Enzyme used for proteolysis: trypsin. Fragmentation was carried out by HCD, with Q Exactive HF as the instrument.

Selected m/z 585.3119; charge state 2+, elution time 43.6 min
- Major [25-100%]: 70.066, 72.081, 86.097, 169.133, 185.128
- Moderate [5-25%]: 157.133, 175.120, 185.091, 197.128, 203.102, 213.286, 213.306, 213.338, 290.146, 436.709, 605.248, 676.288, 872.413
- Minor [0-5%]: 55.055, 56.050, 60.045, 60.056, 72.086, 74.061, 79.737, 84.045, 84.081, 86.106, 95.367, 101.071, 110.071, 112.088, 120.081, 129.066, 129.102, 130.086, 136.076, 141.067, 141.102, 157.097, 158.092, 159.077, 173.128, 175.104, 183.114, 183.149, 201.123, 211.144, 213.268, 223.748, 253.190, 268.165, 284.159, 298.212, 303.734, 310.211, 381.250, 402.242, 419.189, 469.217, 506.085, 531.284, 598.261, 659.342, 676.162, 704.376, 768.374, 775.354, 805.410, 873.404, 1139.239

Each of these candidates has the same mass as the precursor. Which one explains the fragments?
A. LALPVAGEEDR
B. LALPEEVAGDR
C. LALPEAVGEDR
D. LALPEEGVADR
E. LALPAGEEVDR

Answer: A
Matching the b and y ions to the spectrum gives 10 for A, 7 for B, 8 for C, 7 for D and 7 for E.

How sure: very strong
Annotation:
* 86.097 = imm. L/I
* 185.128 = b2
* 70.066 = imm. P
* 72.081 = imm. V
* 169.133 = int(PV-28)
* 676.288 = y6
* 197.128 = int(PV)
* 157.133 = a2
* 175.120 = y1
* 605.248 = y5
* 872.413 = y8
* 436.709 = y8^2
* 290.146 = y2
* 775.354 = y7
* 268.165 = int(PVA)
* 84.045 = imm. E-18
* 101.071 = int(AG-28)
* 183.149 = int(LP-28)
* 298.212 = b3
* 211.144 = int(LP)
* 419.189 = y3
* 381.250 = int(ALPV)
* 112.088 = imm. R-17
* 158.092 = y1-17
* 310.211 = int(LPV)
* 129.066 = int(AG)